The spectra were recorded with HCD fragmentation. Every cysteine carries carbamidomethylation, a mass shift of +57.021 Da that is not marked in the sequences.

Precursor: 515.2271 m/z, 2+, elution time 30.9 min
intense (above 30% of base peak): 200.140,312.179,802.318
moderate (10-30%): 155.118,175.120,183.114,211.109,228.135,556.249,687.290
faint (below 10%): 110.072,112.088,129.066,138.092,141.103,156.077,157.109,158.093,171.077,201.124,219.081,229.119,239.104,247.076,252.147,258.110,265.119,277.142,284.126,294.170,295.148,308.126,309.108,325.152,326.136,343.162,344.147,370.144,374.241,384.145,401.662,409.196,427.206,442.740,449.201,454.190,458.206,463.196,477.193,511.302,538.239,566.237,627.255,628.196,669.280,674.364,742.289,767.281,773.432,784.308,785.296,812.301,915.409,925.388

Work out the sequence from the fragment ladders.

Given a precursor m/z of 515.2271 and a charge of 2+, the neutral mass equals 1028.440 Da.

y series, C-terminal residue first, counted from water plus a proton (19.018):
y1 175.120: +156.102 = R
y2 312.179: +137.059 = H
y3 427.206: +115.027 = D
y4 556.249: +129.043 = E
y5 687.290: +131.041 = M
y6 802.318: +115.028 = D
y7 915.409: +113.091 = L/I
From the final y ion to the whole peptide (MH+): 114.04 = N

b ions, from the N-terminus, starting at a proton (1.007):
b2 228.135: +227.128 = a gap consistent with A + R, or L/I + N, or Q + V
b3 343.162: +115.027 = D

The peptide in the match is NLDMEDHR, at 1028.435 Da by calculation. The steps do not tell L from I, so the letters chosen there are not shown by the ladders.

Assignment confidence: confident, 99%
Fragment ions:
  312.179 y2
  200.140 a2
  802.318 y6
  687.290 y5
  175.120 y1
  228.135 b2
  211.109 b2-NH3
  556.249 y4
  294.170 y2-H2O
  427.206 y3
  343.162 b3
  784.308 y6-H2O
  110.072 Imm-H
  785.296 y6-NH3
  538.239 y4-H2O
  326.136 b3-NH3
  344.147 y5++
  669.280 y5-H2O
  201.124 int(LD-CO)
  401.662 y6++
  219.081 int(DM-CO)
  229.119 int(LD)
  158.093 y1-NH3
  157.109 y1-H2O
  325.152 b3-H2O
  458.206 y7++
  409.196 y3-H2O
  247.076 int(DM)
  449.201 y7-H2O++
  915.409 y7
  112.088 Imm-R-NH3